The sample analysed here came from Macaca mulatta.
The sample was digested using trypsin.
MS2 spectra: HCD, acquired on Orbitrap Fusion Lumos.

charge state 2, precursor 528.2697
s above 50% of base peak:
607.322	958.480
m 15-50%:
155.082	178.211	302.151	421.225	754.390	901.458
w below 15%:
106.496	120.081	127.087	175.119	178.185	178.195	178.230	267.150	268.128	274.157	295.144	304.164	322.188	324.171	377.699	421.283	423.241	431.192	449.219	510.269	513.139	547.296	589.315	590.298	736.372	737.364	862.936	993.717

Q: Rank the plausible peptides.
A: PGFFPSTFR 99%

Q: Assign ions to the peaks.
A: {"y1": 175.119, "y2": 322.188, "y3": 423.241, "y4": 510.269, "y5": 607.322, "y5^2": 304.164, "y6": 754.390, "y6^2": 377.699, "y7": 901.458, "y8": 958.480, "b2": 155.082, "b3": 302.151, "b4": 449.219, "y5-H2O": 589.315, "y5-NH3": 590.298, "y6-H2O": 736.372, "y6-NH3": 737.364, "a2": 127.087, "a3": 274.157, "a4": 421.225, "int FF-CO": 267.150, "int FF": 295.144, "immonium F": 120.081}

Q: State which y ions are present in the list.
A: y1, y2, y3, y4, y5, y6, y7 and y8.

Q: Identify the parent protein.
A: Fibrinogen A-alpha-chain (Q28495), residues 387 to 395; number of other genes with the same peptide: 1.

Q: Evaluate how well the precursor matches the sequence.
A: The m/z calculates to 528.2691, so the error is +1.2 ppm.

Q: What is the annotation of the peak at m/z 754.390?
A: m/z 754.390 is due to y6, that is, the last 6 residues (FPSTFR), charge 1+.